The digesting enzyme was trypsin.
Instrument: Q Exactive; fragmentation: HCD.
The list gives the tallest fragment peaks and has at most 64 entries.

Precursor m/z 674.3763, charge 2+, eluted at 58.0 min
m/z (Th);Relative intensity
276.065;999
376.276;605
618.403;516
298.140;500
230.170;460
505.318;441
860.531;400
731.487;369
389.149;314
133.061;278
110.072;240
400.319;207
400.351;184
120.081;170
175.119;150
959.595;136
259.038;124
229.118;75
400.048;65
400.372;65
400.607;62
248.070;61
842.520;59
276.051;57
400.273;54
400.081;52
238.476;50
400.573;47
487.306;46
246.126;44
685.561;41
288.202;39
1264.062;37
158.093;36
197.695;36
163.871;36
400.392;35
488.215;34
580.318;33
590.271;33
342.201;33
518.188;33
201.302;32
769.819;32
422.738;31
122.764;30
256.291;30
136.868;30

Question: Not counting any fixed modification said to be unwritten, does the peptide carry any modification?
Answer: Yes, this peptide has carbamidomethylation on C2 and a TMT 6/10/11-plex tag on K9.

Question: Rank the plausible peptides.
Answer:
- DC(cam)LVELLEK(tmt) (confident)

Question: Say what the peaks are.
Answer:
b2	276.065
y1	376.276
y3	618.403
cleaved tag	230.170
y2	505.318
y5	860.531
y4	731.487
b3	389.149
y6	959.595
internal VE	229.118
a2	248.070
y5-H2O	842.520
y2-H2O	487.306
b4	488.215
internal LVE	342.201

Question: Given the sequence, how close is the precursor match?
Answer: Compared with the calculated m/z (674.3732), the error amounts to +4.6 ppm.

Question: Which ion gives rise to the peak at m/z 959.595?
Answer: m/z 959.595 corresponds to y6, i.e. the last 6 residues (VELLEK), charge 1+.

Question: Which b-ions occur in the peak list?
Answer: b2, b3 and b4.